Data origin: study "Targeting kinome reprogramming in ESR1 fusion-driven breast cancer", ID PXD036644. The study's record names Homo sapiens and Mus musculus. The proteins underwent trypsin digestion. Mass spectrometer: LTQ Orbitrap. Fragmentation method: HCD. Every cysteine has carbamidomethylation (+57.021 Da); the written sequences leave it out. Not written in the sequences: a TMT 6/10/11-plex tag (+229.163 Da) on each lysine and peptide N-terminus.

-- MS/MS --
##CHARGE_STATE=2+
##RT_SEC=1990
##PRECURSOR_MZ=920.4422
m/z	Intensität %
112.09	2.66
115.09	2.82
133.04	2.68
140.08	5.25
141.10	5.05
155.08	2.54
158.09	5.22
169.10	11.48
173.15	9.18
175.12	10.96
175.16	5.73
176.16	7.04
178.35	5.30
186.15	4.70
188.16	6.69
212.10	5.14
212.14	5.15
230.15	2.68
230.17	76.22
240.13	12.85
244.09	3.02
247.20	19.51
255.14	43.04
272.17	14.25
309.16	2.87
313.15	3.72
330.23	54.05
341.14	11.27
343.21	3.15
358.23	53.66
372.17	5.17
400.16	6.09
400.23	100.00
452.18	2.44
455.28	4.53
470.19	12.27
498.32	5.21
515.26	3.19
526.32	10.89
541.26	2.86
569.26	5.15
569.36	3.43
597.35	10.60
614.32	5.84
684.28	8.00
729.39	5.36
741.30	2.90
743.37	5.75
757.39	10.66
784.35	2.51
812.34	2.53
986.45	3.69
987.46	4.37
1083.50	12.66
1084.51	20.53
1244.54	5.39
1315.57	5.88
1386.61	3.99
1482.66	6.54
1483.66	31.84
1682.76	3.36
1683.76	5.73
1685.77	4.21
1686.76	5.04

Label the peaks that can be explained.
mz,ion
175.12,y1
272.17,y2
343.21,y3
400.23,y4
515.26,y5
614.32,y6
743.37,y7
986.45,y10
1083.50,y11
1482.66,y15
358.23,b1
455.28,b2
526.32,b3
597.35,b4
757.39,b5
158.09,y1-NH3
255.14,y2-NH3
330.23,a1
498.32,a3
569.36,a4
729.39,a5
141.10,internal PA-CO
155.08,internal PG
169.10,internal PA
212.10,internal PGG
240.13,internal PAA
244.09,internal GGE
341.14,internal PGGE
400.16,internal PAAC
470.19,internal PGGEE
569.26,internal PGGEEV
112.09,imm. R-NH3
133.04,imm. C(cam)
230.17,tag ion
987.46,y10 13C

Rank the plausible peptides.
QPAACPGGEEVDGAPR, near certain, 99%

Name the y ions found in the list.
y1, y2, y3, y4, y5, y6, y7, y10, y11 and y15.

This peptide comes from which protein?
General transcription factor 3C polypeptide 2 (GTF3C2, Q8WUA4, Homo sapiens), residues 229 to 244.

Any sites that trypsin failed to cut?
None present.